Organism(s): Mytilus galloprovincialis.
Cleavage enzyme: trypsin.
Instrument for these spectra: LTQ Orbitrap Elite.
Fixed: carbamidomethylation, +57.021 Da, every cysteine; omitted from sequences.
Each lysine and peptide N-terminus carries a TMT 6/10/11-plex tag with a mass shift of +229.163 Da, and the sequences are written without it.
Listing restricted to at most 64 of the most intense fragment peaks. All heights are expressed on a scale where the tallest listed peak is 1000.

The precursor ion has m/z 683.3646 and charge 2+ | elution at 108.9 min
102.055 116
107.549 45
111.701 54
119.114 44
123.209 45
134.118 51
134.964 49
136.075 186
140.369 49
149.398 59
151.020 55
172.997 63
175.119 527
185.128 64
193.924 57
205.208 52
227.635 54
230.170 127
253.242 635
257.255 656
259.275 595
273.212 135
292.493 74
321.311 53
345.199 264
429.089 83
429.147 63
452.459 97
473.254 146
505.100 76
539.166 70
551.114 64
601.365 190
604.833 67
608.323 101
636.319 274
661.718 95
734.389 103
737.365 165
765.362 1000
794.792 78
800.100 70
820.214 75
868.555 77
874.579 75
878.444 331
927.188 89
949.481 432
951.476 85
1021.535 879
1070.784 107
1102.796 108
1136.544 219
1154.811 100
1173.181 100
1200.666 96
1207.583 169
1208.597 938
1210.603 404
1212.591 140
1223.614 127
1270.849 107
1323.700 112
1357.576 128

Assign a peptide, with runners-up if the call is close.
1. DAGYEIALER 0.99

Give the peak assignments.
- 102.055: imm. E
- 136.075: imm. Y
- 175.119: y1
- 230.170: tag ion
- 345.199: b1
- 473.254: b3
- 601.365: y5
- 608.323: a4
- 636.319: b4
- 737.365: a5
- 765.362: b5
- 878.444: b6
- 949.481: b7
- 1021.535: y9

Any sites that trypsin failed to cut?
Zero missed sites.

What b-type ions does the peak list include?
b1, b3, b4, b5, b6 and b7.